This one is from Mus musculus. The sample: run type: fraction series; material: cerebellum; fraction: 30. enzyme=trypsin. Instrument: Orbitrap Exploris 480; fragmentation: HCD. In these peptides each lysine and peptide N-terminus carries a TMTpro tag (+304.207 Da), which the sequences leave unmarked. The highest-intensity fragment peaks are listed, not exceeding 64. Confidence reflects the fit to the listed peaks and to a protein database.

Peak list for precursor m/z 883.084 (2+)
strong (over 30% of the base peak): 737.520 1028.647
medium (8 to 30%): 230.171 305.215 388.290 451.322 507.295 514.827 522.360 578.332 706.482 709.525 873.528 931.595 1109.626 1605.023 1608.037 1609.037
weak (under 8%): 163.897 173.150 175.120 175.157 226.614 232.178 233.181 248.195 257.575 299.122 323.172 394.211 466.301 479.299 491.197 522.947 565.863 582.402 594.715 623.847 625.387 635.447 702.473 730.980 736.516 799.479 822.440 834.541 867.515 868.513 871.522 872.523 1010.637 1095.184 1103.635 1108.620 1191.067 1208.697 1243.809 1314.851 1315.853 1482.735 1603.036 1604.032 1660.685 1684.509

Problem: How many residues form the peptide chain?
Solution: It has 8 residues.

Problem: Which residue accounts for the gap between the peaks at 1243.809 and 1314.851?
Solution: The separation is 71.042, consistent with alanine (A) at residue mass 71.037.

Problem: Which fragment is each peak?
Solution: 451.322 [y1 +K] | 522.360 [y2 +A] | 635.447 [y3 +L] | 706.482 [y4 +A] | 834.541 [y5 +Q] | 931.595 [y6 +P] | 466.301 [y6^2+] | 1028.647 [y7 +P] | 514.827 [y7^2+] | 737.520 [b1 +K] | 565.863 [b5^2+] | 1243.809 [b6 +L] | 1314.851 [b7 +A] | 709.525 [a1] | 323.172 [int PPQ] | 394.211 [int PPQA] | 507.295 [int PPQAL] | 578.332 [int PPQALA] | 305.215 [intact tag] | 1315.853 [b7 isotope]

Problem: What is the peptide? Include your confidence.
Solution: {"KPPQALAK": "secure"}

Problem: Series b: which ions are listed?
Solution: b1, b5, b6 and b7.

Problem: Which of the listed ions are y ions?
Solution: y1, y2, y3, y4, y5, y6 and y7.

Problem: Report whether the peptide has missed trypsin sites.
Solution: None were missed.

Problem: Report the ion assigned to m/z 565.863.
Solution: m/z 565.863 is due to b5^2+, that is, the first 5 residues (KPPQA), charge 2+.